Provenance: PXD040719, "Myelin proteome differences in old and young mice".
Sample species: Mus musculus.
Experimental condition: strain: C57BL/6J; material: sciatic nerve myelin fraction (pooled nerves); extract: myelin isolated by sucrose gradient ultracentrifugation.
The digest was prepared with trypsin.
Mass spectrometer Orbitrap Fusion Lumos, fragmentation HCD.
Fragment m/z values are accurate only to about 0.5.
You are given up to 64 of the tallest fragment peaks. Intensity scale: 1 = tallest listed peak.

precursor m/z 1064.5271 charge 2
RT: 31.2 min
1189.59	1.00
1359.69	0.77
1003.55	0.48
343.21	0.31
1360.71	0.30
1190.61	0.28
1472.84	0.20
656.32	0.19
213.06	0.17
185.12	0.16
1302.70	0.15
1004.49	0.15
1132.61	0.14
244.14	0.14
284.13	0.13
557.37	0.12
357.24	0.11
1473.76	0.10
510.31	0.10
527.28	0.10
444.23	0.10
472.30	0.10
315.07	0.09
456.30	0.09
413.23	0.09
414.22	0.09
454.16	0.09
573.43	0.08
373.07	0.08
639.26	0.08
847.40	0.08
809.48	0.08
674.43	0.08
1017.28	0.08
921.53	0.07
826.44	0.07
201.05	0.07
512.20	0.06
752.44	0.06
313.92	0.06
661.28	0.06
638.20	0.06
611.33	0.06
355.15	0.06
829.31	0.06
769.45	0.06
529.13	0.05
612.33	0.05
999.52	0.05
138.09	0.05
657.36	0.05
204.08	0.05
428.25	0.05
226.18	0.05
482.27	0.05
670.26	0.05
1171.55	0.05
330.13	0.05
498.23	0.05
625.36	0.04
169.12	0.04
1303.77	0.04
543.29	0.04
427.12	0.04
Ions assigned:
ion	m/z
y3	343.21
y4	472.30
y5	573.43
y6	674.43
y9	1003.55
y10	1132.61
y11	1189.59
y12	1302.70
y13	1359.69
y14	1472.84
b2	213.06
b3	284.13
b4	413.23
b5	527.28
b6	656.32
b7	769.45
b8	826.44
y11-H2O	1171.55
b5-NH3	510.31
b6-H2O	638.20
b6-NH3	639.26
b7-NH3	752.44
b8-NH3	809.48
b9-H2O	921.53
a2	185.12
y9 13C	1004.49
y11 13C	1190.61
y12 13C	1303.77
y13 13C	1360.71
y14 13C	1473.76
Top hit: VLAENEIGIGEPCETTEPVK (0.95)
Modifications: none | Molecular formula: C91H150N22O34S | Calculated mass: 2127.0406 Da | Protein: Titin (Ttn, A2ASS6) | Residues: 29228-29247 | Taxon: Mus musculus | Measured neutral mass: 2127.040 Da